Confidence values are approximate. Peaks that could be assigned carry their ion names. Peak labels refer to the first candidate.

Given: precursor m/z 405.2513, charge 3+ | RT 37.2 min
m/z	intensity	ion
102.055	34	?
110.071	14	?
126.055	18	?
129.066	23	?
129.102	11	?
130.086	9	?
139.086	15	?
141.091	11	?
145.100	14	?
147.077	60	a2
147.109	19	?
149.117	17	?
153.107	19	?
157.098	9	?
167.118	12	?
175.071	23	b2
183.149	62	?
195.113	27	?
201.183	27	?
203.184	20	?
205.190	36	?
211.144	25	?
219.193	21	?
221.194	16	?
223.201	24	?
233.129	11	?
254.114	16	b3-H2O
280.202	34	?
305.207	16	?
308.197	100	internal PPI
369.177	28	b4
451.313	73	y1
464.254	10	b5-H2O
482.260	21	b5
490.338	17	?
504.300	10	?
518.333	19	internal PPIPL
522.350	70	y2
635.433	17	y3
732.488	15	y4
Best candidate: SSPPIPLAK[+304.2054] [0.99]
PTMs: an iTRAQ 8-plex tag on K9
Molecular formula: C49[13C]7H96N13[15N]O15
Theoretical neutral mass: 1212.7385 Da
Bond coverage: 6 of 8
Observed mass: 1212.732 Da

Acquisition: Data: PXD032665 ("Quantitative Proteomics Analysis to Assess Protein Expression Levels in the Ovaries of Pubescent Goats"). The sample was obtained from Capra hircus. Sample details: strain: Anhui white goat; material: ovary; itraq mix: prepubertal and pubertal ovaries. For digestion, trypsin was used. These spectra were measured on Q Exactive HF.